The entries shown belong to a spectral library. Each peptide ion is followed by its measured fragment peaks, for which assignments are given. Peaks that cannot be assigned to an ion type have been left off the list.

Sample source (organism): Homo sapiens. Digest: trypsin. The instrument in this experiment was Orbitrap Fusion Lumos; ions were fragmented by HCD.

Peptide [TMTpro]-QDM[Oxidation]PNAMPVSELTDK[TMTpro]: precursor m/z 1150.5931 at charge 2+
305.214 ... 18 intact tag
405.278 ... 4 a1
433.273 ... 22 b1
451.320 ... 53 y1
520.305 ... 8 a2
548.300 ... 60 b2
566.347 ... 17 y2
631.337 ... 25 b3-CH4SO
667.395 ... 26 y3
695.335 ... 27 b3
780.478 ... 21 y4
842.432 ... 11 b5-CH4SO
906.430 ... 8 b5
909.520 ... 7 y5
913.470 ... 25 b6-CH4SO
977.468 ... 22 b6
996.552 ... 27 y6
1044.510 ... 50 b7-CH4SO
1080.514 ... 7 a7
1095.617 ... 4 y7
1108.508 ... 36 b7
1118.593 ... 100 p-CH4SO++
1141.583 ... 6 p-H2O++
1174.661 ... 8 y8-H2O
1192.674 ... 92 y8
1240.631 ... 8 b9-CH4SO
1304.631 ... 6 b9
1323.714 ... 19 y9
1394.750 ... 9 y10
1456.708 ... 5 b11-CH4SO
1508.796 ... 4 y11
1520.709 ... 5 b11
1569.786 ... 4 b12-CH4SO
1605.848 ... 23 y12
1688.882 ... 12 y13-CH4SO
1752.881 ... 4 y13
1785.865 ... 7 b14-CH4SO
1803.901 ... 5 y14-CH4SO
1849.867 ... 4 b14
Probability: 99%

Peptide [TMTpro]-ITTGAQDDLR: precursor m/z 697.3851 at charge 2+
158.092 ... 2 y1-NH3
175.119 ... 20 y1
271.176 ... 5 y2-NH3
288.203 ... 100 y2
305.214 ... 8 intact tag
359.119 ... 3 int(QDD)
386.203 ... 2 y3-NH3
390.304 ... 8 a1
403.230 ... 20 y3
418.299 ... 22 b1
519.347 ... 6 b2
620.394 ... 6 b3
677.415 ... 6 b4
688.379 ... 5 p-H2O++
720.457 ... 2 a5
748.452 ... 8 b5
774.374 ... 4 y7
875.421 ... 6 y8
876.510 ... 4 b6
976.468 ... 20 y9
991.537 ... 10 b7
1106.563 ... 34 b8
Probability: 99%